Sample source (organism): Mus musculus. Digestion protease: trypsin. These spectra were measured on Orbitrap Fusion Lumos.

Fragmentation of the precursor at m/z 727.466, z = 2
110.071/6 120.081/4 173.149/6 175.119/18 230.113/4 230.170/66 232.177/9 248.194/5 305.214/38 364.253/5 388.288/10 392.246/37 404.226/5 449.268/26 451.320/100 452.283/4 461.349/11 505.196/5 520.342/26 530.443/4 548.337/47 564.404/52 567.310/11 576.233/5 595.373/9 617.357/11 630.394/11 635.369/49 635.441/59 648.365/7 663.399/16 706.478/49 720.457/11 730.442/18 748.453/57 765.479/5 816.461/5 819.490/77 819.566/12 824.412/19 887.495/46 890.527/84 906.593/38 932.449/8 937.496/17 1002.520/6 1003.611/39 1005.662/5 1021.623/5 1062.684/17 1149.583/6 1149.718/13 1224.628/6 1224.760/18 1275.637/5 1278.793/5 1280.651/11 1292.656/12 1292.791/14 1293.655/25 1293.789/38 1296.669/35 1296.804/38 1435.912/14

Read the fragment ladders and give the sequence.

The precursor ion (m/z 727.466, charge 2+) has a neutral mass of 1452.917 Da.

Beginning at water plus a proton (19.018), read the y ions from the C-terminus:
y1 451.320: +432.302 = K(+304.21)
y2 564.404: +113.084 = L/I
y3 635.441: +71.037 = A
y4 706.478: +71.037 = A
y5 819.566: +113.088 = L/I
y6 906.593: +87.027 = S
y7 1005.662: +99.069 = V
y8 1062.684: +57.022 = G
Beyond the last y ion, up to the whole peptide (MH+): 391.24 = S with the terminal +304.21

b ions read from the N-terminal end; the starting point is a proton (1.007):
b1 392.246: +391.239 = S with the terminal +304.21
b2 449.268: +57.022 = G
b3 548.337: +99.069 = V
b4 635.369: +87.032 = S
b5 748.453: +113.084 = L/I
b6 819.490: +71.037 = A
b7 890.527: +71.037 = A
b8 1003.611: +113.084 = L/I
What remains between the final b ion and the whole peptide (MH+, less water)? 432.30 = K(+304.21)

The sequence assigned to this spectrum is [+304.2071]-SGVSLAALK[+304.2071], and its computed mass is 1452.916 Da. The ladders do not distinguish L from I.

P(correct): 0.99
Peak annotations:
intact tag	305.214
a1+	364.253
b1+	392.246
b2+	449.268
y1+	451.320
a3+	520.342
b3+	548.337
y2+	564.404
b4-H2O+	617.357
b4+	635.369
y3+	635.441
y4+	706.478
a5+	720.457
b5-H2O+	730.442
b5+	748.453
b6+	819.490
y5+	819.566
b7+	890.527
y6+	906.593
b8+	1003.611
y7+	1005.662
y8+	1062.684